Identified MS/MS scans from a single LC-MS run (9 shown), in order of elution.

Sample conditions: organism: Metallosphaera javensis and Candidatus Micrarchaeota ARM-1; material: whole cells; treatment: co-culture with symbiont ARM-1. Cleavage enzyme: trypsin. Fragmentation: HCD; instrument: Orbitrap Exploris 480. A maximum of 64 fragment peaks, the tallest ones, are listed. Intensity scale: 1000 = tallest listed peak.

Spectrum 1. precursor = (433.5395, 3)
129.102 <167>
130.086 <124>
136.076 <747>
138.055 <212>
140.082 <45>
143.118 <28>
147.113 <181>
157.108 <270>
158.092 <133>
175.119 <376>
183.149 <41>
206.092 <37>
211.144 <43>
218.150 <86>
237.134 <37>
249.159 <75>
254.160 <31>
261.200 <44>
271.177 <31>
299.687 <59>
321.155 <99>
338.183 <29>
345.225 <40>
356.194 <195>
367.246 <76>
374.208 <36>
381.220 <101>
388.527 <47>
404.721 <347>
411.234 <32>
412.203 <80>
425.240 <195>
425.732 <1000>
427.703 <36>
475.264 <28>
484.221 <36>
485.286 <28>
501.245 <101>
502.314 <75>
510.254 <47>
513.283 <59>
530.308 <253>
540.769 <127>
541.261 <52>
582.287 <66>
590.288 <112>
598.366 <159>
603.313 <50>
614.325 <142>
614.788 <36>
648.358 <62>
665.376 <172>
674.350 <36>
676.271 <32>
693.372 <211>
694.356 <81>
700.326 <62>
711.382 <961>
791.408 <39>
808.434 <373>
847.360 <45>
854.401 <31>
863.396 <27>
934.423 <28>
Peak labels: y1 +K = 147.113; y2 +A = 218.150; y4 +EY = 510.254; y9^2 = 540.769; b6 = 676.271; y1-H2O = 129.102; y1-NH3 = 130.086; b8-CH4SO = 854.401; imm. Y = 136.076
Call: AM[Oxidation]GRDEIEYAK (0.99)
Mods: oxidation on M2
Monoisotopic mass: 1297.5973 Da
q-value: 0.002
Neutral mass: 1297.597 Da
Residues the ladder does not order: A1-M2, G3-E6, E8-Y9

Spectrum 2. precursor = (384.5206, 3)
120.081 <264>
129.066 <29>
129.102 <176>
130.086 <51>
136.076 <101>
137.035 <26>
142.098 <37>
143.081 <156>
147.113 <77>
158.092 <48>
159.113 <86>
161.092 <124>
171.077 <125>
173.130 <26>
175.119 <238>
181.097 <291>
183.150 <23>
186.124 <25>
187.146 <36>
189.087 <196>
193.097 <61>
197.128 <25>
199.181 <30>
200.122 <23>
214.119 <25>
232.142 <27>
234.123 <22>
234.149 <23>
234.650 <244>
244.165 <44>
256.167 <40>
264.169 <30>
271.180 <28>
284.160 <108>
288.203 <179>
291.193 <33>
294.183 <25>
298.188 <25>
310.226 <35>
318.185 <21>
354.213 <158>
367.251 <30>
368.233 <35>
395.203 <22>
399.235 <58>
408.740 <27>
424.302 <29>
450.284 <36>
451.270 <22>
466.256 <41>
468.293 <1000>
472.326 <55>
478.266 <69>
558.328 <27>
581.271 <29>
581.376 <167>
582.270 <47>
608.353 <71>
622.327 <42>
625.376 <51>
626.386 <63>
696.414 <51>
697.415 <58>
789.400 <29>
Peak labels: y1 +K = 147.113; y2 +F = 294.183; y4 +PS = 478.266; y7 +SSH = 789.400; y7^2 = 395.203; y1-H2O = 129.102; y1-NH3 = 130.086; imm. F = 120.081
Call: TNFSSHPSFK (0.90)
Mods: none
Monoisotopic mass: 1150.5407 Da
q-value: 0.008
Neutral mass: 1150.540 Da
Residues the ladder does not order: T1-F3, S4-H6, P7-S8

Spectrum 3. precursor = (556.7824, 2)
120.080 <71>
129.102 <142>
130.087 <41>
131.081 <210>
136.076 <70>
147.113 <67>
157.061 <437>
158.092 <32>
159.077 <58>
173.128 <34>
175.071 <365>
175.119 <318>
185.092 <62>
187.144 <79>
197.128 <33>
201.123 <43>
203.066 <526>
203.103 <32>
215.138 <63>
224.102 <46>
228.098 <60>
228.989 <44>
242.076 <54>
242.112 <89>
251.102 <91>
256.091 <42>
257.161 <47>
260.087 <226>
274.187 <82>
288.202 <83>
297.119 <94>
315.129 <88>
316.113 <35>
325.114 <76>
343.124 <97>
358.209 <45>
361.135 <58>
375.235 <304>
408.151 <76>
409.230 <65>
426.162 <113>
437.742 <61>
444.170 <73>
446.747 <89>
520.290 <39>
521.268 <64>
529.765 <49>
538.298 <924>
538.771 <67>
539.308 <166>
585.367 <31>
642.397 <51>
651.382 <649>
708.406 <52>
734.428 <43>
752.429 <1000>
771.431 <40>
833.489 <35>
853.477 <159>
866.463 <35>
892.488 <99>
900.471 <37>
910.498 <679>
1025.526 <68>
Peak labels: y1 +R = 175.119; y2 +V = 274.187; y3 +T = 375.235; y4 +Y = 538.298; y5 +L = 651.382; y6 +T = 752.429; y7 +T = 853.477; y8 +G = 910.498; y9 +D = 1025.526; b2 +SD = 203.066; b3 +G = 260.087; b4 +T = 361.135; y1-NH3 = 158.092; y2-NH3 = 257.161; y3-NH3 = 358.209; y4-H2O = 520.290; y4-NH3 = 521.268; y8-H2O = 892.488; y8-H2O^2 = 446.747; b3-H2O = 242.076; b4-H2O = 343.124; b5-H2O = 444.170; a2 = 175.071; GT-CO internal = 131.081; GT internal = 159.077; TV-CO internal = 173.128; TT-H2O internal = 185.092; TL-CO internal = 187.144; TL-H2O internal = 197.128; TV internal = 201.123; TT internal = 203.103; TL internal = 215.138; imm. Y = 136.076
Call: SDGTTLYTVR (0.99)
Mods: none
Monoisotopic mass: 1111.5510 Da
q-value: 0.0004
Neutral mass: 1111.550 Da
Residues the ladder does not order: none

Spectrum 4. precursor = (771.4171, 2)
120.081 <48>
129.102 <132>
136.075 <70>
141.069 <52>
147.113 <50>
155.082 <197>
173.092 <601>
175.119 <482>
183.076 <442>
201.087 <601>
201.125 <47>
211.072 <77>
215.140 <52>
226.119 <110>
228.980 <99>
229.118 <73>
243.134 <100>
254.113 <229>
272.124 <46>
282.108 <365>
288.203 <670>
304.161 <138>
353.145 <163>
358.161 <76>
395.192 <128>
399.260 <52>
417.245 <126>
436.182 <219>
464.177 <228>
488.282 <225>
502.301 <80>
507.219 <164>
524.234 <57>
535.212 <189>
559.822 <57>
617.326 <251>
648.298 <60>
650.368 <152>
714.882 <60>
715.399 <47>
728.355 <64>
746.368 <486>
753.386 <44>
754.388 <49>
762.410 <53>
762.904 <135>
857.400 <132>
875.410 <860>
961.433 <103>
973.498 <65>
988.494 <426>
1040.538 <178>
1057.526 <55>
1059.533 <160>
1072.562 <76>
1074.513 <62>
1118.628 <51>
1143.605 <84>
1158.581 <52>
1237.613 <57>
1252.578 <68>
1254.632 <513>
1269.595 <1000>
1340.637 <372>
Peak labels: y1 +R = 175.119; y2 +I = 288.203; y4 +VD = 502.301; y5 +D = 617.326; b9 = 1040.538; b11 +VD = 1254.632; b11-NH3 = 1237.613; prec-H2O^2 = 762.410; prec-NH3^2 = 762.904
Call: RVLEEQGLDVDIR (0.90)
Mods: none
Monoisotopic mass: 1540.8209 Da
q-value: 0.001
Neutral mass: 1540.820 Da
Residues the ladder does not order: R1-L8, V10-D11

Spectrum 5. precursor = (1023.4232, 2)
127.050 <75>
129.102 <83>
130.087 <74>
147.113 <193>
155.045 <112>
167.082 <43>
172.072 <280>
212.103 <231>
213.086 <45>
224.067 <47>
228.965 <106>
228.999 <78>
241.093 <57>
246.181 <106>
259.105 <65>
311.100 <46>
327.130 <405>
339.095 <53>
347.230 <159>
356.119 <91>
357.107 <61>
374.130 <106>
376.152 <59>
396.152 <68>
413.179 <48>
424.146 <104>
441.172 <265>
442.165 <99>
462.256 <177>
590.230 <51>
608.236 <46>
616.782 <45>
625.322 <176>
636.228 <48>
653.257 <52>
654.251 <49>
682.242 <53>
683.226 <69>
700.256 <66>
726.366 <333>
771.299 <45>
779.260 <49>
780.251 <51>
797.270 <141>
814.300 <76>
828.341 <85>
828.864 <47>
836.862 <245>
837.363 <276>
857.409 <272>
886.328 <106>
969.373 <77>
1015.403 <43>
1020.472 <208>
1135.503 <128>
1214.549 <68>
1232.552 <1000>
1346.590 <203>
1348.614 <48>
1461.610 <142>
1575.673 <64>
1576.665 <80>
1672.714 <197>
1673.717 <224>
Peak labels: y1 +K = 147.113; y2 +V = 246.181; y3 +T = 347.230; y4 +D = 462.256; y5 +Y = 625.322; y6 +T = 726.366; y7 +M = 857.409; y8 +Y = 1020.472; y9 +D = 1135.503; y10 +P = 1232.552; y10^2 = 616.782; y11 +N = 1346.590; y12 +D = 1461.610; y13 +N = 1575.673; y14 +P = 1672.714; y14^2 = 836.862; b2 +GN = 172.072; b3 +S = 259.105; b4 +D = 374.130; b7 +PND = 700.256; b8 +N = 814.300; y1-H2O = 129.102; y1-NH3 = 130.087; y10-H2O = 1214.549; y14-NH3^2 = 828.341; b2-NH3 = 155.045; b3-H2O = 241.093; b4-H2O = 356.119; b4-NH3 = 357.107; b7-H2O = 682.242; b7-NH3 = 683.226; b8-NH3 = 797.270; PN internal = 212.103; DP internal = 213.086; DPN internal = 327.130; PDY internal = 376.152; PNDN internal = 441.172; PDYMT internal = 608.236; PNDNPD internal = 653.257; PDYMTY internal = 771.299; y14^2 isotope = 837.363; y13 isotope = 1576.665; y14 isotope = 1673.717
Call: GNSDPNDNPDYMTYDTVK (0.99)
Mods: none
Monoisotopic mass: 2044.8320 Da
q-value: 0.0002
Neutral mass: 2044.832 Da
Residues the ladder does not order: G1-N2

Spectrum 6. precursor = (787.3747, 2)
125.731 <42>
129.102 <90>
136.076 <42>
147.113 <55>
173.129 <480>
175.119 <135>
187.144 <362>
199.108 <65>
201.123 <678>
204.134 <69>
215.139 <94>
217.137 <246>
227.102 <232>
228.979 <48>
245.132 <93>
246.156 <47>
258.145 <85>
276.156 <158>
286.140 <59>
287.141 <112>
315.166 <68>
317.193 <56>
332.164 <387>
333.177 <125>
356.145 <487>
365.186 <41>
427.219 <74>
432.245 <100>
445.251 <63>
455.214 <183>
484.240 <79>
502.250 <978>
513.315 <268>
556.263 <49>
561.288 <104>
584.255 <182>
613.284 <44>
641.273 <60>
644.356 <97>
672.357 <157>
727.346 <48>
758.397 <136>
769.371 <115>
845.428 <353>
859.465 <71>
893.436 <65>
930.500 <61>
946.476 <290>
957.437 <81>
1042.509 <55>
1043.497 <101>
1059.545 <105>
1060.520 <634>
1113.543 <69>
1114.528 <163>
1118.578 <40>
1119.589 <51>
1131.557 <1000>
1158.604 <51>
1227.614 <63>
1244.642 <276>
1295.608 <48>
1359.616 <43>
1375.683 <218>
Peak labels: y1 +K = 147.113; y3 +AM[Oxidation] = 365.186; y7 = 727.346; y9 +TE = 957.437; y13 = 1359.616; b2 +TI = 215.139; y1-H2O = 129.102; y9-CH4SO = 893.436; y13-CH4SO = 1295.608; a2 = 187.144; imm. Y = 136.076
Call: TISDSITEGYAAAM[Oxidation]K (0.90)
Mods: oxidation on M14
Monoisotopic mass: 1572.7341 Da
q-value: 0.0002
Neutral mass: 1572.735 Da
Residues the ladder does not order: T1-I2, S3-I6, T7-E8, G9-A12, A13-M14

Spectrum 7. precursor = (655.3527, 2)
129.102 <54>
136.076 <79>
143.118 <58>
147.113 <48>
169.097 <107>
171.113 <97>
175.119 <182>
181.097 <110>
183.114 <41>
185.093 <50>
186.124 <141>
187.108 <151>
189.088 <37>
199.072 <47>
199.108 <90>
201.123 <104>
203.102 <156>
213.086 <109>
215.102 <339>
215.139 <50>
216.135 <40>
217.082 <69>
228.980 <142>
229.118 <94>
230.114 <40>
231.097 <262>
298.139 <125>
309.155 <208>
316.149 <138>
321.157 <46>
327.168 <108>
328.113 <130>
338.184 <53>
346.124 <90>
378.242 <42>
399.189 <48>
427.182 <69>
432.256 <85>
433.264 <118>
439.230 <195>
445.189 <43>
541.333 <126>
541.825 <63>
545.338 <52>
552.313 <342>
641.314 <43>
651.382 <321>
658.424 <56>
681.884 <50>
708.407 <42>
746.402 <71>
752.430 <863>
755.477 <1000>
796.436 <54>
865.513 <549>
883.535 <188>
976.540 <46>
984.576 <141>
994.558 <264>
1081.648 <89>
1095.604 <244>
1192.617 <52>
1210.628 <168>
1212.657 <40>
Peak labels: y1 +R = 175.119; y2 +Y = 338.184; y3 +T = 439.230; y4 +L = 552.313; y5 +V = 651.382; y6 +T = 752.430; y7 +L = 865.513; y7^2 = 433.264; y8 +E = 994.558; y9 +T = 1095.604; y10 +D = 1210.628; b2 +VD = 215.102; b3 +T = 316.149; b4 +E = 445.189; y2-NH3 = 321.157; y8-H2O = 976.540; y10-H2O = 1192.617; b3-H2O = 298.139; b4-H2O = 427.182; b6-H2O = 641.314; a2 = 187.108; TV-H2O internal = 183.114; DT-CO internal = 189.088; DT-H2O internal = 199.072; TV internal = 201.123; TE-CO internal = 203.102; TE-H2O internal = 213.086; LT internal = 215.139; DT internal = 217.082; TE internal = 231.097; DTE-H2O internal = 328.113; DTE internal = 346.124; imm. Y = 136.076
Call: VDTELTVLTYR (0.99)
Mods: none
Monoisotopic mass: 1308.6925 Da
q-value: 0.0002
Neutral mass: 1308.691 Da
Residues the ladder does not order: none

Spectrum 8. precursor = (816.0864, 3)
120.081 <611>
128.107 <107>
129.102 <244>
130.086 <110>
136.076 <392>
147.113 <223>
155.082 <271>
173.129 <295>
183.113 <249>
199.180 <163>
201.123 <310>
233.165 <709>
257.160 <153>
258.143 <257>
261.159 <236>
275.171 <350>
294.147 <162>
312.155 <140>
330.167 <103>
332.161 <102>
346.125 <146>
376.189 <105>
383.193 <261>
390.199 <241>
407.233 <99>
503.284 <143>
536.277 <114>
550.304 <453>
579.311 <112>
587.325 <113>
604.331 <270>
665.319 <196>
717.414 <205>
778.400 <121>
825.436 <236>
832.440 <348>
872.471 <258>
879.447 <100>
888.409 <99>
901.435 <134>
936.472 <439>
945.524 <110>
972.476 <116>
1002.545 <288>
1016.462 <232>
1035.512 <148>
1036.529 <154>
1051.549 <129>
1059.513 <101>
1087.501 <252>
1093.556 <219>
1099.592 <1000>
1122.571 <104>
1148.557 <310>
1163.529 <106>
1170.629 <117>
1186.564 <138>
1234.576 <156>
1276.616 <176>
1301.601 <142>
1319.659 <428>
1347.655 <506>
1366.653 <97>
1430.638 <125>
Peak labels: y1 +K = 147.113; y2 +Q = 275.171; y3 +D = 390.199; y4 +I = 503.284; y5 +T = 604.331; y6 +L = 717.414; y7 +D = 832.440; y8 +I = 945.524; y9 +G = 1002.545; y10 +P = 1099.592; y10^2 = 550.304; y11 +A = 1170.629; y20^2 = 1093.556; b2 +IF = 261.159; b3 +D = 376.189; b10 = 1148.557; b11 +Q = 1276.616; b12 +A = 1347.655; y1-H2O = 129.102; y1-NH3 = 130.086; y2-H2O = 257.160; y2-NH3 = 258.143; b12-H2O^2 = 665.319; a2 = 233.165; a12 = 1319.659; PG internal = 155.082; DLT-H2O internal = 312.155; DLT internal = 330.167; PGID internal = 383.193; imm. F = 120.081
Call: IFDTTLRDGEQAPGIDLTIDQK (0.99)
Mods: none
Monoisotopic mass: 2445.2387 Da
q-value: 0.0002
Neutral mass: 2445.237 Da
Residues the ladder does not order: I1-F2, T4-E10

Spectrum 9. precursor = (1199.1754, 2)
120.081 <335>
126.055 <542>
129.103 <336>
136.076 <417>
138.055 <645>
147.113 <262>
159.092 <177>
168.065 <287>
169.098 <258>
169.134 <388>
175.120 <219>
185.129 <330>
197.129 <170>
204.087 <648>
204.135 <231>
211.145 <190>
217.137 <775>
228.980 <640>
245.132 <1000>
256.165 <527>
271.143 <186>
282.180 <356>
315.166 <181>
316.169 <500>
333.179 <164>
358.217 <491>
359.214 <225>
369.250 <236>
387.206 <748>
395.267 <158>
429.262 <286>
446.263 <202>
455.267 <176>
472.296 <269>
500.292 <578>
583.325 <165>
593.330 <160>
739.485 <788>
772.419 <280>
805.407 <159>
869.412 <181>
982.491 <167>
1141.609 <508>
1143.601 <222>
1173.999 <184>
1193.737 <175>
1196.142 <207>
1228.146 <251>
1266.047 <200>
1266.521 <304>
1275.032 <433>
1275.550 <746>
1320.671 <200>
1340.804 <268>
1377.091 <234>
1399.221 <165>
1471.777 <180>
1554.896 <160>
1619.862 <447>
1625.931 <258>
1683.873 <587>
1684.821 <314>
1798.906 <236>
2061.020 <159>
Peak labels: y1 +R = 175.120; y7 = 739.485; y11 = 1193.737; y12 +F = 1340.804; y14 +DV = 1554.896; y15 +A = 1625.931; b7 = 772.419; imm. F = 120.081
Call: LETVTEVADVFNNLIPVIGVVR (0.90)
Mods: none
Monoisotopic mass: 2396.3315 Da
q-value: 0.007
Neutral mass: 2396.336 Da
Residues the ladder does not order: L1-V7, D9-V10, N12-I15, P16-V21